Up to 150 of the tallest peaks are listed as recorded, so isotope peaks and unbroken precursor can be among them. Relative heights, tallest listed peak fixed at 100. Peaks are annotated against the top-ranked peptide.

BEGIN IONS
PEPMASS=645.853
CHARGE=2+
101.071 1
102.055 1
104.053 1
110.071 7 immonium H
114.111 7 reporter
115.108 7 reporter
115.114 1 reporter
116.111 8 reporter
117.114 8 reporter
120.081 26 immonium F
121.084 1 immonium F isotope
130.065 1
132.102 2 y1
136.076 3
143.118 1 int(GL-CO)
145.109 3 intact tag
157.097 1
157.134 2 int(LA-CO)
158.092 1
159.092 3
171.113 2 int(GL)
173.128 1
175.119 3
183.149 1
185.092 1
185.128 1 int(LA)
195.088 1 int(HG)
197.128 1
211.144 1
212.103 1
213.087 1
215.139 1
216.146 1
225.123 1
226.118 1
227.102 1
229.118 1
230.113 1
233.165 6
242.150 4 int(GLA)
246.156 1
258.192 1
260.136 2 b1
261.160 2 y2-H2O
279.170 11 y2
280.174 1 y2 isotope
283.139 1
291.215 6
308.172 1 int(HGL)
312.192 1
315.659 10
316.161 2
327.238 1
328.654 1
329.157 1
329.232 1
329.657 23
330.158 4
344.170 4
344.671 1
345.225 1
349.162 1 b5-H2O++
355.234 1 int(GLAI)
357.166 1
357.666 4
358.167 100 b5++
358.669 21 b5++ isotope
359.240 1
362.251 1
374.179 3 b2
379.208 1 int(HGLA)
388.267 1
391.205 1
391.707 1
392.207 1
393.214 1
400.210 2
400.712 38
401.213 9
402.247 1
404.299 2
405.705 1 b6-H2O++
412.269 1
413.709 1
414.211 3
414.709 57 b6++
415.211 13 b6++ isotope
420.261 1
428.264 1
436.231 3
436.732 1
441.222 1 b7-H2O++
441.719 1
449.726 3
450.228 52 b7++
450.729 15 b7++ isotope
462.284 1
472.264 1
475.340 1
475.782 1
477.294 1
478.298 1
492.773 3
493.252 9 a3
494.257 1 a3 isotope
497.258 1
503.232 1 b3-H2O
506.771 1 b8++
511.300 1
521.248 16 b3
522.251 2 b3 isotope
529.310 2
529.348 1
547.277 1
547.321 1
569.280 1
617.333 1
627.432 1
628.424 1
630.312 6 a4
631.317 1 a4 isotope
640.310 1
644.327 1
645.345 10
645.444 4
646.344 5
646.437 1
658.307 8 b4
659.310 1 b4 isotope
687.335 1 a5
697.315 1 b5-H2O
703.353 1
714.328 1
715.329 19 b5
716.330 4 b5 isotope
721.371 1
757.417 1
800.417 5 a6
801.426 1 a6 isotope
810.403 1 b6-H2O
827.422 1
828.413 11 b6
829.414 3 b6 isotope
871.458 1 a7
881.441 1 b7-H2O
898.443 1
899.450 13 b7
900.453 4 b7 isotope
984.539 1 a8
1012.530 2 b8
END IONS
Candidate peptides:
1. (+144.10)-DNFHGLAIFL | confident
Modifications: an iTRAQ 4-plex tag on the N-terminus
Elemental formula: C59[13C]3H91N14[15N]O15
Bonds covered: 9 of 9
From protein: Vesicular integral-membrane protein VIP36 (Lman2, Q9DBH5)
Organism: Mus musculus
Precursor neutral mass: 1289.691 Da
Residues whose order the peaks leave open: none

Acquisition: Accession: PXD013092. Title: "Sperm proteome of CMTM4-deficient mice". The material is from Mus musculus. Protein cleavage by trypsin. The measurements were made on Q Exactive.